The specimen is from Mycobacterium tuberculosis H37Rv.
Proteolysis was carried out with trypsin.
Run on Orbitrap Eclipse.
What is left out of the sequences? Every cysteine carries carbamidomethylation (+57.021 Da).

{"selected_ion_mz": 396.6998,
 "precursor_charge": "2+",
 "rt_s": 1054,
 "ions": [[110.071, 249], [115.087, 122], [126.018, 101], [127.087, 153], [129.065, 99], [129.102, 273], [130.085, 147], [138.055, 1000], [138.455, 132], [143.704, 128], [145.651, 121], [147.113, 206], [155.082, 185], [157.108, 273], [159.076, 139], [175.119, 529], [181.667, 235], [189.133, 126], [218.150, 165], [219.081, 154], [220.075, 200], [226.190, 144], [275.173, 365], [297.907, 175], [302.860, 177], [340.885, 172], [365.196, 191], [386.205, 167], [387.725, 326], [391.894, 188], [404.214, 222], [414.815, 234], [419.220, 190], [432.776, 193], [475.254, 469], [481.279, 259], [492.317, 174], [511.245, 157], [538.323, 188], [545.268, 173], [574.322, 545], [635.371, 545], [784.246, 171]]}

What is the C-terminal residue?
Residue: lysine (K).

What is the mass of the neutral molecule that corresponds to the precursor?
Multiplying (m/z − 1.00728) by 2 gives a neutral mass of 791.385 Da.

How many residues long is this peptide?
The peptide has 8 residues.

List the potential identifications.
1. AM[+15.9949]VAEGAK - 99%

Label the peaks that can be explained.
y1-H2O = 129.102; y1-NH3 = 130.085; y1 = 147.113; b2-CH4SO = 155.082; y2 = 218.150; b2 = 219.081; y3 = 275.173; y4-H2O = 386.205; y4 = 404.214; y5 = 475.254; y6 = 574.322

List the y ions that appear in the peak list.
y1, y2, y3, y4, y5 and y6.

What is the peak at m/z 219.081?
Ion b2 is the peak at m/z 219.081: the first 2 residues (AM), charge 1+.